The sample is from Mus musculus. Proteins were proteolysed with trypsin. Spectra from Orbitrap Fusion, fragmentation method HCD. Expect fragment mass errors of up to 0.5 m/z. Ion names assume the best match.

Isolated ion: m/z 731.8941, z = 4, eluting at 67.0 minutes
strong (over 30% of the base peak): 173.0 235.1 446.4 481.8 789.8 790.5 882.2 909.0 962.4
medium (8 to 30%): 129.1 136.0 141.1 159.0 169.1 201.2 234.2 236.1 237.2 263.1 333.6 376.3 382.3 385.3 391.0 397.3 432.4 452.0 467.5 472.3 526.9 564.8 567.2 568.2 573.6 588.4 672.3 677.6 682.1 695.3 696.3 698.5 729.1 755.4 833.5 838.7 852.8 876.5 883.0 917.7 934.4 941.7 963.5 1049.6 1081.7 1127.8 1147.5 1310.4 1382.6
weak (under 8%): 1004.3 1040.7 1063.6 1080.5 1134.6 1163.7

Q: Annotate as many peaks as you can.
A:
  234.2 y2+ +SK
  397.3 y3+ +Y
  1080.5 y9+
  1382.6 y12+ +NTS
  789.8 y14++ +PV
  833.5 y15++ +S
  882.2 y16++ +P
  588.4 y16+++
  917.7 y17++ +A
  909.0 y25+++
  201.2 b2+ +AE
  672.3 b6+
  385.3 b7++ +P
  129.1 y1-H2O+
  173.0 a2+
  1134.6 a11+
  136.0 Imm-Y

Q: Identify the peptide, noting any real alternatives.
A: AEPAFRPPPQAPSPVNTSTLLKDIYSK
ID confidence: very strong

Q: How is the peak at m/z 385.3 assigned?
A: What appears at m/z 385.3 is b7++, namely the first 7 residues (AEPAFRP), charge 2+.